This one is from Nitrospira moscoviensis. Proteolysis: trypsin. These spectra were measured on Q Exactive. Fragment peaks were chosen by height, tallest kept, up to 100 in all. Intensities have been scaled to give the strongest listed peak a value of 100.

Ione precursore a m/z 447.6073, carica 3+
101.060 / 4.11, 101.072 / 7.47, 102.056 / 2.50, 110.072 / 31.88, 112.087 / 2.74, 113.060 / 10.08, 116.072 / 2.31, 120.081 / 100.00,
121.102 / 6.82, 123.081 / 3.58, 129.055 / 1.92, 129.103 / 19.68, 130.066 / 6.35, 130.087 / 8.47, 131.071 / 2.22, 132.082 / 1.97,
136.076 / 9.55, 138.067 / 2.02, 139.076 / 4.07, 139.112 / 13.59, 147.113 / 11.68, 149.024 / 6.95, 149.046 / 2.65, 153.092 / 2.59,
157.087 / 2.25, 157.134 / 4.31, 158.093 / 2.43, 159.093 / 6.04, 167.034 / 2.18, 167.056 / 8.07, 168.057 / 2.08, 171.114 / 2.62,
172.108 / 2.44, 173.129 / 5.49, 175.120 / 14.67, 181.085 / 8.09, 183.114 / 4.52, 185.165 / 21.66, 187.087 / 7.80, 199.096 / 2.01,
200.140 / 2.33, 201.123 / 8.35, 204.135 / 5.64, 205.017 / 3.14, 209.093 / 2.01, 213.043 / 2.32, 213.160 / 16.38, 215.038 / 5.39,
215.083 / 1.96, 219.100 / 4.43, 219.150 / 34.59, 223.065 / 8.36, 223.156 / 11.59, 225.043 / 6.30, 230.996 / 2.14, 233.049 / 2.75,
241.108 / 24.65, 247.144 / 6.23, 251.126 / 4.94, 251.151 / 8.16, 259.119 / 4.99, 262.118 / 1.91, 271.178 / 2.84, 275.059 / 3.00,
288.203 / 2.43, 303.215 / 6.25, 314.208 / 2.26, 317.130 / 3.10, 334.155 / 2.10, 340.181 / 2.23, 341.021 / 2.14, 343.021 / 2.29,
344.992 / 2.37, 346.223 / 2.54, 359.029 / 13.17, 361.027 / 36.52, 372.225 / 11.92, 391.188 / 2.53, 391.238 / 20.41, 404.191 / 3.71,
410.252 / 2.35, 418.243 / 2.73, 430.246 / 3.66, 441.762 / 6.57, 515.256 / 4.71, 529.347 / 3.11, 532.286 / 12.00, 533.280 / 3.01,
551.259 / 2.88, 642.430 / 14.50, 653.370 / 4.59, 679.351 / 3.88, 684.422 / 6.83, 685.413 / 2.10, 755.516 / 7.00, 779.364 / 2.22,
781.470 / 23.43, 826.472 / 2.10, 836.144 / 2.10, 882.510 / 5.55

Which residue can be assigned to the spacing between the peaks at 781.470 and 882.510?
Observed 101.040, residue mass 101.048, matched to threonine (T).

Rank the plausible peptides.
FVIVTPGVRPAGK - 99%

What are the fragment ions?
112.09 → Imm-R-NH3
120.08 → Imm-F
129.10 → y1-H2O
130.09 → y1-NH3
147.11 → y1
204.14 → y2
219.15 → a2
247.14 → b2
314.21 → internal IVT
372.23 → y4
391.24 → y8^2
410.25 → internal PGVR
441.76 → y9^2
684.42 → y7
781.47 → y8
882.51 → y9

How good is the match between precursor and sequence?
The deviation from the calculated m/z of 447.6065 is +1.8 ppm.